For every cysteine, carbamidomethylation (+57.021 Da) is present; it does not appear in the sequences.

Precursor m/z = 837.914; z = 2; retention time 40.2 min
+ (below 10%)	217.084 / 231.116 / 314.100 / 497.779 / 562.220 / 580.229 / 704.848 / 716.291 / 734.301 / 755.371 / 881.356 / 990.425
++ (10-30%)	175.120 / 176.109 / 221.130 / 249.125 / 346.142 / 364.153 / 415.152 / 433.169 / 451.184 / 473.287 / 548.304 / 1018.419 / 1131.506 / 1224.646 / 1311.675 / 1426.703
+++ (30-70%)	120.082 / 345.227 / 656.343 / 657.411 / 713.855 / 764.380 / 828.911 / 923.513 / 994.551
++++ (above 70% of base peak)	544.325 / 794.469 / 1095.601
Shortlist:
- FTN(+0.98)SETAEHIAQGLR (confidence 0.99)
Formula: C71H111N21O26
Theoretical neutral mass: 1673.8009 Da
Cleavages seen: 13 of 14
Protein's organism: Homo sapiens
Neutral mass: 1673.813 Da
Order taken from the database: G13-L14
Fragment assignments: y7 = 794.469 | y5 = 544.325 | y10 = 1095.601 | y8 = 923.513 | y9 = 994.551 | y6 = 657.411 | y12^2+ = 656.343 | prec-H2O^2+ = 828.911 | y13^2+ = 713.855 | immonium F = 120.082 | y14^2+ = 764.380 | y3 = 345.227 | y13 = 1426.703 | y4 = 473.287 | a2 = 221.130 | y10^2+ = 548.304 | b9 = 1018.419 | y11 = 1224.646 | y12 = 1311.675 | b10 = 1131.506 | b2 = 249.125 | y1 = 175.120 | b3-H2O = 346.142 | b3 = 364.153 | b4 = 451.184 | b5-H2O = 562.220 | b2-H2O = 231.116 | y14-H2O^2+ = 755.371 | int. TN(+0.98) = 217.084 | b7-H2O = 734.301 | b5 = 580.229 | y9^2+ = 497.779 | a9 = 990.425 | b8 = 881.356 | y13-H2O^2+ = 704.848

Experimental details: The sample material stems from Homo sapiens. Cleavage enzyme: trypsin. These are HCD spectra.